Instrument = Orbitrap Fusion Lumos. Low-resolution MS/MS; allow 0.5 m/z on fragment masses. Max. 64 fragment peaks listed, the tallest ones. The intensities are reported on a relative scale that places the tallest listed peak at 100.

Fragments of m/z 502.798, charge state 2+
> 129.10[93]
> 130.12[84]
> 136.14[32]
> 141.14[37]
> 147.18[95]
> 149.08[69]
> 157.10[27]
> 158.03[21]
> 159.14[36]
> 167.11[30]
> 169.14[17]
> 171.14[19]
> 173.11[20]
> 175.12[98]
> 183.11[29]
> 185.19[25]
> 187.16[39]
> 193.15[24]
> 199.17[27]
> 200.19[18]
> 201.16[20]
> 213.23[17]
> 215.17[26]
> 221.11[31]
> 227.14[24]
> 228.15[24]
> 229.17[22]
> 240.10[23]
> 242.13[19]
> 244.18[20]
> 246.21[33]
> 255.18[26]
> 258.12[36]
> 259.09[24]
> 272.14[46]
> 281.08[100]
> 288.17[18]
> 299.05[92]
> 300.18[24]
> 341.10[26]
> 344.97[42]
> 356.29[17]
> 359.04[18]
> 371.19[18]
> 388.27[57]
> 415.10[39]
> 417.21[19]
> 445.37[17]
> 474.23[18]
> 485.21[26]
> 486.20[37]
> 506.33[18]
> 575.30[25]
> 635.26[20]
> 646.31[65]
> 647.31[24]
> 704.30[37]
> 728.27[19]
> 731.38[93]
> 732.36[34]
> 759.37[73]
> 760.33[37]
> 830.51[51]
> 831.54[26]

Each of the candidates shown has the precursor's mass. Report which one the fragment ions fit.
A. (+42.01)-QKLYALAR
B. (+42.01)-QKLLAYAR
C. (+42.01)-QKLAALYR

A: (+42.01)-QKLYALAR. A count of matched b and y ions gives 11 for A, 6 for B and 5 for C.

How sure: 90%
Other possibilities: QK(+42.01)LYALAR - 5%
Fragment ions (first sequence):
b2-H2O	281.08
y1	175.12
b2	299.05
b6	759.37
b5	646.31
b7	830.51
b6 iso1	760.33
y2	246.21
immonium Y	136.14
y1-H2O	157.10
b7 iso1	831.54
b4	575.30
b5 iso1	647.31
b1	171.14
y3	359.04